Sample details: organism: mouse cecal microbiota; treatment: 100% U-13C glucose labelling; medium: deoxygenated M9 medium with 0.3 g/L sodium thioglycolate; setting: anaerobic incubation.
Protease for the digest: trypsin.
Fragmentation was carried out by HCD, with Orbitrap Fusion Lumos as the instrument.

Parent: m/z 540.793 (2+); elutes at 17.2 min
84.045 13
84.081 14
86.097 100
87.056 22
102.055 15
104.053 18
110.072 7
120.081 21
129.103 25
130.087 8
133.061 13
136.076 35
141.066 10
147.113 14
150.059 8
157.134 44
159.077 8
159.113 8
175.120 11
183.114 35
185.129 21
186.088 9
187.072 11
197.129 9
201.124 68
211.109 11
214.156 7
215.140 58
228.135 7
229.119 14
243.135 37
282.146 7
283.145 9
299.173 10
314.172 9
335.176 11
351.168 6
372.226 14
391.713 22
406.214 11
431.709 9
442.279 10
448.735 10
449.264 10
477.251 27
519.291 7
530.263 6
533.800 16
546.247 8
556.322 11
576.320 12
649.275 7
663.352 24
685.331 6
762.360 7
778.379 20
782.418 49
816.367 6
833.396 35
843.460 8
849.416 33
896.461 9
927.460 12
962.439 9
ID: ALNPENPVAR
Estimated probability: 98%
Could also be: nothing close
Mods: none
Elemental formula: C46H77N15O15
Calculated mass: 1079.5724 Da
Intensity explained: 31%
Measured neutral mass: 1079.571 Da
Order not shown by the fragments: A1-L2, P4-E5, P7-A9
Ion assignments: 84.045 [imm E-H2O] | 86.097 [imm L/I] | 87.056 [imm N] | 102.055 [imm E] | 157.134 [a2+] | 175.120 [y1+] | 185.129 [b2+] | 282.146 [b3-NH3+] | 299.173 [b3+] | 391.713 [y7++] | 442.279 [y4+] | 448.735 [y8++] | 556.322 [y5+] | 782.418 [y7+] | 896.461 [y8+]
Further peaks fit a co-eluting peptide: EVADSVAAGMK [z=2] - 147.113 [y1+] | 229.119 [b2+] | 335.176 [y3+] | 406.214 [y4+] | 477.251 [y5+] | 576.320 [y6+] | 663.352 [y7+] | 778.379 [y8+] | 849.416 [y9+]